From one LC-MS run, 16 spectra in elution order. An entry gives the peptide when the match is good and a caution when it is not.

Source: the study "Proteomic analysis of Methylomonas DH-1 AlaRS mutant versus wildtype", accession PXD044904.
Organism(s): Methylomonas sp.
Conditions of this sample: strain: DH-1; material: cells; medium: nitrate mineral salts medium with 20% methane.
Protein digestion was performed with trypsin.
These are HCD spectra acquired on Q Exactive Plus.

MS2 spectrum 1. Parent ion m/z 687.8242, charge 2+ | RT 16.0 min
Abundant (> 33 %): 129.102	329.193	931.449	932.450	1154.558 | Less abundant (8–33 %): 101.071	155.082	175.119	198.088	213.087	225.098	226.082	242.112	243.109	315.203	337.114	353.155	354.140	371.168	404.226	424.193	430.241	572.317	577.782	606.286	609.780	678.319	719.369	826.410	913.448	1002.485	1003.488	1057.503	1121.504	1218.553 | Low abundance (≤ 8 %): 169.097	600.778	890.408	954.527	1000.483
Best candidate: QNQAPDLSDQTR isolated at M+2
How sure: fairly high
Modified residues: none
Annotated peaks: 175.119 -> y1; 404.226 -> y3; 606.286 -> y5; 719.369 -> y6; 931.449 -> y8; 1002.485 -> y9; 243.109 -> b2; 371.168 -> b3; 225.098 -> b2-H2O; 226.082 -> b2-NH3; 353.155 -> b3-H2O; 354.140 -> b3-NH3; 424.193 -> b4-H2O; 101.071 -> a1; 678.319 -> parent-NH3++; 932.450 -> y8 isotope; 1003.488 -> y9 isotope

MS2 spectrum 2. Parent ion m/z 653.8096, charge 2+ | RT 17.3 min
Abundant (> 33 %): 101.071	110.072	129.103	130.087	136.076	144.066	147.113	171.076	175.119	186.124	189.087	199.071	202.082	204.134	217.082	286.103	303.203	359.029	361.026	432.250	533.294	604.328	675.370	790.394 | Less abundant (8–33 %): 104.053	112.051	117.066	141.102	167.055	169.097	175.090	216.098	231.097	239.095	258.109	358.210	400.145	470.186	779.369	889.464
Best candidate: N[Deamidated]TSNVDAATEVGK
How sure: high
Modified residues: deamidation on N1; Protein match: Large ribosomal subunit protein uL18 (rplR, A0A177N205); Location: 64-76
Annotated peaks: 147.113 -> y1; 204.134 -> y2; 303.203 -> y3; 432.250 -> y4; 533.294 -> y5; 604.328 -> y6; 675.370 -> y7; 790.394 -> y8; 889.464 -> y9; 217.082 -> b2; 129.103 -> y1-H2O; 130.087 -> y1-NH3; 186.124 -> y2-H2O; 199.071 -> b2-H2O; 286.103 -> b3-H2O; 400.145 -> b4-H2O; 189.087 -> a2; 202.082 -> SN internal; 231.097 -> TE internal; 258.109 -> DAA internal

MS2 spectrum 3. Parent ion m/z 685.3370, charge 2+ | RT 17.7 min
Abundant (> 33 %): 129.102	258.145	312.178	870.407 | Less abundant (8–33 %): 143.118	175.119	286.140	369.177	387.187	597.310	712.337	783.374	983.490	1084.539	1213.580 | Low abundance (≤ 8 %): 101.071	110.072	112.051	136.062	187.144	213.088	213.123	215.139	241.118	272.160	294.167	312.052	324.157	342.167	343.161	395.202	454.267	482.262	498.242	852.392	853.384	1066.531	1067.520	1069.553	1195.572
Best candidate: [Carbamidomethyl]-VETISADVADHR
How sure: fairly high
Modified residues: carbamidomethylation on the N-terminus; Protein match: Lipopolysaccharide biosynthesis protein (A1356_22295, A0A177NEA4); Location: 119-130
Annotated peaks: 175.119 -> y1; 312.178 -> y2; 498.242 -> y4; 597.310 -> y5; 712.337 -> y6; 783.374 -> y7; 870.407 -> y8; 983.490 -> y9; 1084.539 -> y10; 1213.580 -> y11; 286.140 -> b2; 387.187 -> b3; 294.167 -> y2-H2O; 852.392 -> y8-H2O; 853.384 -> y8-NH3; 1066.531 -> y10-H2O; 1067.520 -> y10-NH3; 369.177 -> b3-H2O; 482.262 -> b4-H2O; 129.102 -> a1; 258.145 -> a2; 187.144 -> TI-CO internal; 215.139 -> TI internal; 272.160 -> ISA internal; 110.072 -> imm(H)

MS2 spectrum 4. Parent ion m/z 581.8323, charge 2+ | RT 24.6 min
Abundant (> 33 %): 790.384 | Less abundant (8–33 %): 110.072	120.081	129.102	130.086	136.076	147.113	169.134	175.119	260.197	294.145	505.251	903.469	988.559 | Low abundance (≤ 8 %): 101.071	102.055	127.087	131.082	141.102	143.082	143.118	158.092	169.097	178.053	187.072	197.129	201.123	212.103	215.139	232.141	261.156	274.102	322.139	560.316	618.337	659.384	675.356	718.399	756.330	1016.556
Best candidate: [Carbamidomethyl]-RYAGIGDIIK
How sure: low
Annotated peaks: 147.113 -> y1; 260.197 -> y2; 505.251 -> b4; 618.337 -> b5; 675.356 -> b6; 790.384 -> b7; 903.469 -> b8; 1016.556 -> b9; 129.102 -> y1-H2O; 130.086 -> y1-NH3; 988.559 -> a9; 136.076 -> imm(Y)

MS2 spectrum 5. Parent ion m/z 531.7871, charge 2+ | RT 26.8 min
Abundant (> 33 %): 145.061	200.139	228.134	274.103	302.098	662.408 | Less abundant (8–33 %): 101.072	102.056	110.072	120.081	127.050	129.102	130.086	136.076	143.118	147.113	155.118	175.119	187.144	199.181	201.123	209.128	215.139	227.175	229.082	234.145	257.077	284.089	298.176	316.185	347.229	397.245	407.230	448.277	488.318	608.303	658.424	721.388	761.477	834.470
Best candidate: [Carbamidomethyl]-DEVTLTLSK
How sure: low
Lower-ranked matches: DE[Carbamidomethyl]VTLTLSK, very low; D[Carbamidomethyl]EVTLTLSK, very low
Annotated peaks (first sequence): 147.113 -> y1; 234.145 -> y2; 347.229 -> y3; 448.277 -> y4; 662.408 -> y6; 761.477 -> y7; 302.098 -> b2; 129.102 -> y1-H2O; 130.086 -> y1-NH3; 284.089 -> b2-H2O; 145.061 -> a1; 274.103 -> a2; 298.176 -> TLT-H2O internal; 316.185 -> TLT internal; 102.056 -> imm(E)

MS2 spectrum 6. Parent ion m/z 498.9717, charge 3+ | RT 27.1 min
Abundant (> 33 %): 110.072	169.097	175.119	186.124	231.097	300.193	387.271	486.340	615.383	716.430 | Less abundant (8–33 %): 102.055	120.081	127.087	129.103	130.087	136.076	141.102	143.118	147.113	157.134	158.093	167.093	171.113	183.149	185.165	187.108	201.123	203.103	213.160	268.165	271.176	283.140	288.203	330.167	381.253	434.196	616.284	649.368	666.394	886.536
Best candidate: [Carbamidomethyl]-VNKPLGITEVVLR
How sure: medium
Annotated peaks: 175.119 -> y1; 288.203 -> y2; 387.271 -> y3; 486.340 -> y4; 615.383 -> y5; 716.430 -> y6; 886.536 -> y8; 666.394 -> b6; 158.093 -> y1-NH3; 271.176 -> y2-NH3; 649.368 -> b6-NH3; 129.103 -> a1; 143.118 -> LG-CO internal; 171.113 -> LG internal; 185.165 -> VL-CO internal; 203.103 -> TE-CO internal; 213.160 -> VL internal; 231.097 -> TE internal; 268.165 -> PLG internal; 330.167 -> TEV internal; 381.253 -> PLGI internal; 102.055 -> imm(E)

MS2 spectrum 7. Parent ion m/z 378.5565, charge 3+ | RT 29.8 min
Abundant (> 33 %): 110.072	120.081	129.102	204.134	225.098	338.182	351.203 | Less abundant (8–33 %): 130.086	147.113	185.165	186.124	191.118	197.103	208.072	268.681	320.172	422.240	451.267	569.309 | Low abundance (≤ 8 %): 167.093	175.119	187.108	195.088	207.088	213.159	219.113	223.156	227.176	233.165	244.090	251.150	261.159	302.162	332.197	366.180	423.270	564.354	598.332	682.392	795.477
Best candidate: ISHILFAFGK isolated at M+1
How sure: high
Modified residues: none
Annotated peaks: 147.113 -> y1; 204.134 -> y2; 351.203 -> y3; 422.240 -> y4; 569.309 -> y5; 682.392 -> y6; 795.477 -> y7; 338.182 -> b3; 451.267 -> b4; 564.354 -> b5; 129.102 -> y1-H2O; 130.086 -> y1-NH3; 186.124 -> y2-H2O; 187.108 -> y2-NH3; 320.172 -> b3-H2O; 423.270 -> a4; 191.118 -> FA-CO internal; 197.103 -> SH-CO internal; 207.088 -> SH-H2O internal; 219.113 -> FA internal; 223.156 -> HI-CO internal; 225.098 -> SH internal; 227.176 -> IL internal; 233.165 -> LF-CO internal; 251.150 -> HI internal; 261.159 -> LF internal; 332.197 -> LFA internal; 366.180 -> FAF internal; 110.072 -> imm(H); 120.081 -> imm(F)

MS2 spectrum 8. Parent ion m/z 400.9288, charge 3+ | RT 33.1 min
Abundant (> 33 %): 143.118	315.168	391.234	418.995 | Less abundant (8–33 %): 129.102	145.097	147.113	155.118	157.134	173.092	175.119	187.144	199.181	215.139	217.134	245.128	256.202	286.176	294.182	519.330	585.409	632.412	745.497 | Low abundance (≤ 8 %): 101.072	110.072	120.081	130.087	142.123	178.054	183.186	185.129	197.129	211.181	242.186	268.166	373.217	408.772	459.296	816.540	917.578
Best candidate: [Carbamidomethyl]-LITAIIKPFK
How sure: medium
Annotated peaks: 147.113 -> y1; 294.182 -> y2; 391.234 -> y3; 519.330 -> y4; 632.412 -> y5; 745.497 -> y6; 816.540 -> y7; 408.772 -> y7++; 917.578 -> y8; 459.296 -> y8++; 129.102 -> y1-H2O; 130.087 -> y1-NH3; 143.118 -> a1; 256.202 -> a2; 145.097 -> TA-CO internal; 157.134 -> AI-CO internal; 173.092 -> TA internal; 185.129 -> AI internal; 187.144 -> IT-CO internal; 197.129 -> IT-H2O internal; 215.139 -> IT internal; 217.134 -> PF-CO internal; 242.186 -> IK internal; 245.128 -> PF internal; 268.166 -> ITA-H2O internal; 286.176 -> ITA internal; 120.081 -> imm(F)

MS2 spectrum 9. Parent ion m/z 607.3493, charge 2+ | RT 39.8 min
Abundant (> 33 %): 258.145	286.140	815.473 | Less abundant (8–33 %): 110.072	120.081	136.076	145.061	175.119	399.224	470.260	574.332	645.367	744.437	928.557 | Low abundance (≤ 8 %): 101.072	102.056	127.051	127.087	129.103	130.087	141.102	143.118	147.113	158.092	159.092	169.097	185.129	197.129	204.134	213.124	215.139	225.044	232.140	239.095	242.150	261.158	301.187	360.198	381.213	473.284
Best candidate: [Carbamidomethyl]-DLLAVATLQGR
How sure: low
Lower-ranked matches: D[Carbamidomethyl]LLAVATLQGR, very low
Annotated peaks (first sequence): 175.119 -> y1; 232.140 -> y2; 360.198 -> y3; 473.284 -> y4; 574.332 -> y5; 645.367 -> y6; 744.437 -> y7; 815.473 -> y8; 928.557 -> y9; 286.140 -> b2; 399.224 -> b3; 470.260 -> b4; 158.092 -> y1-NH3; 381.213 -> b3-H2O; 145.061 -> a1; 258.145 -> a2; 185.129 -> LA internal; 197.129 -> TL-H2O internal; 215.139 -> TL internal; 242.150 -> LQ internal; 101.072 -> imm(Q)

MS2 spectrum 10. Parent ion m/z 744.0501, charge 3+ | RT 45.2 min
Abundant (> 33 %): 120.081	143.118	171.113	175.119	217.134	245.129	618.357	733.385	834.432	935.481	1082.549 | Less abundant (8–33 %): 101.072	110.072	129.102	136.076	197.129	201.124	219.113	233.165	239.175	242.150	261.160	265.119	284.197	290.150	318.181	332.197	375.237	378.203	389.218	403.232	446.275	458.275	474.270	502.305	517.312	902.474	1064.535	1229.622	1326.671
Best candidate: VAIFAAGTGNPFFTTDTAASLR isolated at M+2
How sure: high
Modified residues: none
Annotated peaks: 175.119 -> y1; 375.237 -> y3; 446.275 -> y4; 517.312 -> y5; 618.357 -> y6; 733.385 -> y7; 834.432 -> y8; 935.481 -> y9; 1082.549 -> y10; 1229.622 -> y11; 1326.671 -> y12; 171.113 -> b2; 284.197 -> b3; 502.305 -> b5; 902.474 -> b10; 1064.535 -> y10-H2O; 143.118 -> a2; 201.124 -> SL internal; 217.134 -> PF-CO internal; 219.113 -> FA internal; 233.165 -> IF-CO internal; 245.129 -> PF internal; 261.160 -> IF internal; 290.150 -> FAA internal; 332.197 -> AIF internal; 403.232 -> AIFA internal; 120.081 -> imm(F)

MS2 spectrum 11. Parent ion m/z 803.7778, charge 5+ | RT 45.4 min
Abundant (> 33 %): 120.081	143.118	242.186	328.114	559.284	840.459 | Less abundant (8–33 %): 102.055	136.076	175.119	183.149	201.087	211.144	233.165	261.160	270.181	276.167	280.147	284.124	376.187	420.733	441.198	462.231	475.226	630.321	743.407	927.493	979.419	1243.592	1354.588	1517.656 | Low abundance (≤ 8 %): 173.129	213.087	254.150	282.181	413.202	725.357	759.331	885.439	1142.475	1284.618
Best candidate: FLDPAVHEDDTNYPDDLLAEEGLTVSDNSPLAPGETR isolated at M+2
How sure: fairly high
Modified residues: none
Annotated peaks: 175.119 -> y1; 276.167 -> y2; 462.231 -> y4; 559.284 -> y5; 280.147 -> y5++; 630.321 -> y6; 743.407 -> y7; 840.459 -> y8; 420.733 -> y8++; 927.493 -> y9; 1243.592 -> y12; 261.160 -> b2; 376.187 -> b3; 1354.588 -> b12; 1517.656 -> b13; 759.331 -> b13++; 979.419 -> b17++; 233.165 -> a2; 183.149 -> PL-CO internal; 201.087 -> AE internal; 211.144 -> PL internal; 213.087 -> DP internal; 282.181 -> PLA internal; 284.124 -> DPA internal; 328.114 -> PDD internal; 441.198 -> PDDL internal; 102.055 -> imm(E); 120.081 -> imm(F); 136.076 -> imm(Y)

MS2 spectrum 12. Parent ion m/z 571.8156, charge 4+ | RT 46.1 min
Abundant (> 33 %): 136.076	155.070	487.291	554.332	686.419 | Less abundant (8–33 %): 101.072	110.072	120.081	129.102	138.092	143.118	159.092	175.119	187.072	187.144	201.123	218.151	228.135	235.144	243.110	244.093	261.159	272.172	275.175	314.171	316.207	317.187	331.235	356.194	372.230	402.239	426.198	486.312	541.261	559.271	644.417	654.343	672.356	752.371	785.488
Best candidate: SGTLEAIVVQDGETVVGGQLLAK
How sure: fairly high
Modified residues: none
Annotated peaks: 218.151 -> y2; 331.235 -> y3; 686.419 -> y7; 785.488 -> y8; 559.271 -> b6; 672.356 -> b7; 129.102 -> y1-H2O; 201.123 -> y2-NH3; 541.261 -> b6-H2O; 654.343 -> b7-H2O; 243.110 -> GGQ internal; 314.171 -> LEA internal; 356.194 -> GGQL internal; 101.072 -> imm(Q)

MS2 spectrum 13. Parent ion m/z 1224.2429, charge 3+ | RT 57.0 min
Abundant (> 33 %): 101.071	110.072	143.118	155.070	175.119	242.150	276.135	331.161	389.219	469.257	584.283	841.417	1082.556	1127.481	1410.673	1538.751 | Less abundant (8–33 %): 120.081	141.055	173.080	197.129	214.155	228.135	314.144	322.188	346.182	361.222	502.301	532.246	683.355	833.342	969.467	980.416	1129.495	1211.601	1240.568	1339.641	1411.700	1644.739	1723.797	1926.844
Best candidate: VTQQNAAASEEMAATAEELNAQAEQLQSAVDFFR isolated at M+2
How sure: fairly high
Modified residues: none
Annotated peaks: 175.119 -> y1; 322.188 -> y2; 469.257 -> y3; 584.283 -> y4; 683.355 -> y5; 841.417 -> y7; 969.467 -> y8; 1082.556 -> y9; 1339.641 -> y11; 1410.673 -> y12; 1538.751 -> y13; 1129.495 -> b11; 314.144 -> QNA internal; 101.071 -> imm(Q); 120.081 -> imm(F)

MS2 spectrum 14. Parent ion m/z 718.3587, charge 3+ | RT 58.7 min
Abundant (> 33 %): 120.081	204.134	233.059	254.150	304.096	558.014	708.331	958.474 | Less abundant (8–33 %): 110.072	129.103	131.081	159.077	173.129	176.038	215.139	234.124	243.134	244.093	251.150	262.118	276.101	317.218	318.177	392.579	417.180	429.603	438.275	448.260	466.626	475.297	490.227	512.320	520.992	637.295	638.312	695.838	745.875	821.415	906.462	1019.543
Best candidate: ASLENFVDGFLHIAFGDNGK isolated at M+2
How sure: fairly high
Modified residues: none; Protein match: Flagellar motor protein MotA (A1356_21805, A0A177N0J4); Location: 200-219
Annotated peaks: 204.134 -> y2; 318.177 -> y3; 490.227 -> y5; 637.295 -> y6; 708.331 -> y7; 821.415 -> y8; 958.474 -> y9; 695.838 -> y13++; 159.077 -> b2; 129.103 -> y1-H2O; 254.150 -> b3-H2O; 131.081 -> a2; 110.072 -> imm(H); 120.081 -> imm(F)

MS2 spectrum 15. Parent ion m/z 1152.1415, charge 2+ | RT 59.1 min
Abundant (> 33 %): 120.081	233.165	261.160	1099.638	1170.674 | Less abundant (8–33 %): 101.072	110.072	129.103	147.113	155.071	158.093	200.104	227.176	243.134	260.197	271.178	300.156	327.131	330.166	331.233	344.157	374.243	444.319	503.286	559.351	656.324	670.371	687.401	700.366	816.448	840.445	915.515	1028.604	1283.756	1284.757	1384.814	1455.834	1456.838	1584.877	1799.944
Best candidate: FLLESGAQATLAALVEQDLALK isolated at M+2
How sure: high
Modified residues: none; Protein match: Uncharacterized protein (A1356_13700, A0A291IJA3); Location: 365-386
Annotated peaks: 147.113 -> y1; 260.197 -> y2; 331.233 -> y3; 444.319 -> y4; 559.351 -> y5; 687.401 -> y6; 816.448 -> y7; 915.515 -> y8; 1028.604 -> y9; 1099.638 -> y10; 1170.674 -> y11; 1283.756 -> y12; 1384.814 -> y13; 1455.834 -> y14; 261.160 -> b2; 374.243 -> b3; 503.286 -> b4; 129.103 -> y1-H2O; 670.371 -> y6-NH3; 700.366 -> b7-H2O; 233.165 -> a2; 200.104 -> AQ internal; 227.176 -> LL internal; 243.134 -> LE internal; 300.156 -> DLA internal; 330.166 -> LES internal; 344.157 -> SGAQ internal; 101.072 -> imm(Q); 120.081 -> imm(F); 1284.757 -> y12 isotope; 1456.838 -> y14 isotope

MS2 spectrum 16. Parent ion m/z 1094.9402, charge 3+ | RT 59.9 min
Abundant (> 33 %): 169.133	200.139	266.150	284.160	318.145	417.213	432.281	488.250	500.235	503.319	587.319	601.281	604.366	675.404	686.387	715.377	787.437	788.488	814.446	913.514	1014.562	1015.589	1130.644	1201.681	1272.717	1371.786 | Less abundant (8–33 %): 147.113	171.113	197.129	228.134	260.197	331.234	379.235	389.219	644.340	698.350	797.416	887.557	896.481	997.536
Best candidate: unidentified